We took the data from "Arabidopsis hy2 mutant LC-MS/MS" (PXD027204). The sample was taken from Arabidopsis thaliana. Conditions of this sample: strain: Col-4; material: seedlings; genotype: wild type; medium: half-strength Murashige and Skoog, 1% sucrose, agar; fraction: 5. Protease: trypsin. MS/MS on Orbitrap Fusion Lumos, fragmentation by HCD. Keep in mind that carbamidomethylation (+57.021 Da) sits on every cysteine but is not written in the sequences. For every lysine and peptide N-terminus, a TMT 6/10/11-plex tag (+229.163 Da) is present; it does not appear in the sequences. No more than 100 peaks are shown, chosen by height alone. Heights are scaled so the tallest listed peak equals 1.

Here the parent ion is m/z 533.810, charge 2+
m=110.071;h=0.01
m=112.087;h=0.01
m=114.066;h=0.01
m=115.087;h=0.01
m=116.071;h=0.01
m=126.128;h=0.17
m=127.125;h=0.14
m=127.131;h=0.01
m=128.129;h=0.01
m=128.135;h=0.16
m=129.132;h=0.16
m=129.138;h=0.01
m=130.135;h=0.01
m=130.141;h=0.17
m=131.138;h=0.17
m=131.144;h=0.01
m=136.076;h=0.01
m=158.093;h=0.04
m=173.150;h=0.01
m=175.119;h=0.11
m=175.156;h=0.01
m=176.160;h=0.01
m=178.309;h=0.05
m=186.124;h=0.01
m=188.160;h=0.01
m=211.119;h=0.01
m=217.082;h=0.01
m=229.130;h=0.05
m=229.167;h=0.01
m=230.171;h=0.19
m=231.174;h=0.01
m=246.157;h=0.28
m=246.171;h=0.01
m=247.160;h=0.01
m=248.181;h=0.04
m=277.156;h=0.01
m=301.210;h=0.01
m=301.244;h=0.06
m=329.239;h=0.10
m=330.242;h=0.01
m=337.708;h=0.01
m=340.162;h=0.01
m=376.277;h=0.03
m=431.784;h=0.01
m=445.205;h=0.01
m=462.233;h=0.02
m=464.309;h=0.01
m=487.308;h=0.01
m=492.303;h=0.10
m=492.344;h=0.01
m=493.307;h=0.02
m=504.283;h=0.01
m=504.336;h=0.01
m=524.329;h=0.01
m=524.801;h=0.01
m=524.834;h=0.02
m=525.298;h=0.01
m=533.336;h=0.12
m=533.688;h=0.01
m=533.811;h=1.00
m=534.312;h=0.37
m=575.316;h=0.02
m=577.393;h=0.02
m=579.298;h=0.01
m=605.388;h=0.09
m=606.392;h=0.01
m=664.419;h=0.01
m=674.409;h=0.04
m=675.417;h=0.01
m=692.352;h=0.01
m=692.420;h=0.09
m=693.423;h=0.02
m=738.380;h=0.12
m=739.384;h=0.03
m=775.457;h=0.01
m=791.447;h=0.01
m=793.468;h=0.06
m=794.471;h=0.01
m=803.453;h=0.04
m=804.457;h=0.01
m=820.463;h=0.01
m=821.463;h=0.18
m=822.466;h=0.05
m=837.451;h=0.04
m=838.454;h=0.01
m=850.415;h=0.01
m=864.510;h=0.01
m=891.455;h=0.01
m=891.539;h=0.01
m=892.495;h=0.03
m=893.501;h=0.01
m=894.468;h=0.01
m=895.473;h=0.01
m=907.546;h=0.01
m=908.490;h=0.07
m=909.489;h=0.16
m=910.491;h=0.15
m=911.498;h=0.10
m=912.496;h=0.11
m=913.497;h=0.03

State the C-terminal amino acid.
Arginine, symbol R.

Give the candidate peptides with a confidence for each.
VYISEAR 99%

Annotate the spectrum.
112.087 is immonium R-NH3, 126.128 is reporter ion, 127.125 is reporter ion, 127.131 is reporter ion, 128.129 is reporter ion, 128.135 is reporter ion, 129.132 is reporter ion, 129.138 is reporter ion, 130.135 is reporter ion, 130.141 is reporter ion, 131.138 is reporter ion, 131.144 is reporter ion, 136.076 is immonium Y, 158.093 is y(1)-NH3, 175.119 is y(1), 217.082 is int. SE, 229.130 is y(2)-NH3, 230.171 is whole tag, 231.174 is whole tag+i, 246.157 is y(2), 247.160 is y(2)+i, 277.156 is int. YI, 301.244 is a(1), 329.239 is b(1), 330.242 is b(1)+i, 445.205 is y(4)-NH3, 462.233 is y(4), 464.309 is a(2), 492.303 is b(2), 493.307 is b(2)+i, 524.801 is precursor-H2O^2, 533.811 is precursor^2, 534.312 is precursor^2+i, 575.316 is y(5), 577.393 is a(3), 605.388 is b(3), 606.392 is b(3)+i, 674.409 is b(4)-H2O, 675.417 is b(4)-H2O+i, 692.420 is b(4), 693.423 is b(4)+i, 738.380 is y(6), 739.384 is y(6)+i, 793.468 is a(5), 794.471 is a(5)+i, 803.453 is b(5)-H2O, 804.457 is b(5)-H2O+i, 821.463 is b(5), 822.466 is b(5)+i, 864.510 is a(6), 892.495 is b(6), 893.501 is b(6)+i

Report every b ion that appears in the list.
b1, b2, b3, b4, b5 and b6.